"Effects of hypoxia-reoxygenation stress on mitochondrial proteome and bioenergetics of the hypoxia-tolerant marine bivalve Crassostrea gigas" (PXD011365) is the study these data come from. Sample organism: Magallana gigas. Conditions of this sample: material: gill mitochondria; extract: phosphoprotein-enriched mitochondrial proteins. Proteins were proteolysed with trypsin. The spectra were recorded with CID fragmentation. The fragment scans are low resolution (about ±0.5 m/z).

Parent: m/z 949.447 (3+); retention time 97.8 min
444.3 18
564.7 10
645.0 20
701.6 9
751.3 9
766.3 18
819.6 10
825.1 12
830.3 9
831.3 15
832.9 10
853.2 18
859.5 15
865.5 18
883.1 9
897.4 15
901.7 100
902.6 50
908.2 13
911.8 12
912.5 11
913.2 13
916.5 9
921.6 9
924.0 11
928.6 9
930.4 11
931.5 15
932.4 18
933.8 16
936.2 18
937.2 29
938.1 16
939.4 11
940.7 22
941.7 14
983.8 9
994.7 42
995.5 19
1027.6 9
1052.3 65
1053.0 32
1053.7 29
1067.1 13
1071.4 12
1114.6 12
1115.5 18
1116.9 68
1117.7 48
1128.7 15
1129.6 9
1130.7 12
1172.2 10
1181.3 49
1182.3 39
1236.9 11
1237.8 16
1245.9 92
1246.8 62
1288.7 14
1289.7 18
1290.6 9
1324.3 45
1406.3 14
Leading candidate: VTGVEEEDVSPGFVLC[Carbamidomethyl]PSNSLC[Propionamide]HTAK (confidence 0.35)
Measured neutral mass: 2845.319 Da
Matched peaks: 645.0 [y11^2+], 751.3 [y13^2+], 830.3 [y7], 853.2 [y15^2+], 859.5 [b8], 883.1 [y24^3+], 901.7 [y16^2+], 994.7 [y18^2+], 1052.3 [y19^2+], 1116.9 [y20^2+], 1128.7 [y10], 1129.6 [y10 isotope], 1181.3 [y21^2+], 1245.9 [y22^2+], 1288.7 [y11]